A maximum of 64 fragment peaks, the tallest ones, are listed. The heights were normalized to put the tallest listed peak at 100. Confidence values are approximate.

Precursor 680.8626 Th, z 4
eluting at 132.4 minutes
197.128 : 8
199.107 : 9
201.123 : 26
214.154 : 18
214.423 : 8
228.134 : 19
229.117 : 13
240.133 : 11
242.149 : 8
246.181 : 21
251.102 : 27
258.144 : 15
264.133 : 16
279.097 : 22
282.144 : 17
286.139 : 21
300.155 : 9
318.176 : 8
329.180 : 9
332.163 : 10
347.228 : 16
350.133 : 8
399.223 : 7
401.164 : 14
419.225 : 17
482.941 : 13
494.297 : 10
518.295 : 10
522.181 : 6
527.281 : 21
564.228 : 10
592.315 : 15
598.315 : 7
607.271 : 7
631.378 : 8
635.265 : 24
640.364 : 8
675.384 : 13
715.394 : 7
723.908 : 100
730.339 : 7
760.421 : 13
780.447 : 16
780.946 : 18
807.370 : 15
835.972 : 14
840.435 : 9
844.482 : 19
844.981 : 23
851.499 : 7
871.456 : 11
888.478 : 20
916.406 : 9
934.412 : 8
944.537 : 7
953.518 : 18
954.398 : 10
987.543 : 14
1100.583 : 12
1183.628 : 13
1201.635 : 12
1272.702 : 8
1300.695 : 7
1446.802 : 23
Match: DGIDYAPTTVQLPGGERVPFLFTVK (99%)
PTMs: none
Elemental formula: C126H194N30O37
Share of listed intensity explained: 53%
Cleavages seen: 14 of 24
Protein: Uncharacterized protein (PANT1444_LOCUS10839, A0A7S0EMT2)
Position in protein: 176-200
Observed mass: 2719.421 Da
Order taken from the database: D1-I3, P7-T8, G14-V18, P19-L21, V24-K25
Interpreted peaks: 246.181 (y2), 258.144 (a3), 282.144 (int(PTT-H2O)), 286.139 (b3), 300.155 (int(PTT)), 329.180 (int(TVQ)), 347.228 (y3), 350.133 (int(DYA)), 399.223 (int(PTTV)), 401.164 (b4), 482.941 (y13 3+), 494.297 (y4), 527.281 (int(PTTVQ)), 564.228 (b5), 607.271 (a6), 635.265 (b6), 640.364 (int(PTTVQL)), 675.384 (y12 2+), 715.394 (y13-NH3 2+), 723.908 (y13 2+), 780.447 (y14 2+), 780.946 (y14 2+ M+1), 835.972 (y15-NH3 2+), 844.482 (y15 2+), 844.981 (y15 2+ M+1), 851.499 (y7), 916.406 (b9-H2O), 934.412 (b9), 944.537 (y17 2+), 1446.802 (y13)

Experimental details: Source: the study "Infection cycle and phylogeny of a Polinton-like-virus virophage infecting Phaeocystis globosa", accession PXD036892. Proteins were digested with trypsin. Fragmented by HCD.